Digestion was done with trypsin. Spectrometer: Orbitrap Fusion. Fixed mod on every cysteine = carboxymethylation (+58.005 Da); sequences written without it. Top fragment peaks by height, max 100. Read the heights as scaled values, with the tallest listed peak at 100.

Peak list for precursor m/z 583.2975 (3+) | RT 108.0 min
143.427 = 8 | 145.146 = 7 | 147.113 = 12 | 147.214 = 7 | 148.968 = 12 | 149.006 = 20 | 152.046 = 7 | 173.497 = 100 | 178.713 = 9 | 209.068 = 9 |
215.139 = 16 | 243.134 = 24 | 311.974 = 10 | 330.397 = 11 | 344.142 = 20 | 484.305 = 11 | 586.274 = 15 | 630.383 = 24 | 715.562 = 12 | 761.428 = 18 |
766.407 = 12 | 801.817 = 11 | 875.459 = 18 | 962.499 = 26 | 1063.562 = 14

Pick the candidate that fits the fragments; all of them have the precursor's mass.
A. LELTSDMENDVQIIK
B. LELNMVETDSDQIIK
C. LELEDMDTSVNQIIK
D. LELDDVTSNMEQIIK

LELDDVTSNMEQIIK (D).

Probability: 99%
Peak assignments: 147.113 y1+ +K, 630.383 y5+, 761.428 y6+ +M, 875.459 y7+ +N, 962.499 y8+ +S, 1063.562 y9+ +T, 243.134 b2+ +LE, 586.274 b5+ +LDD, 484.305 y4-NH3+, 215.139 a2+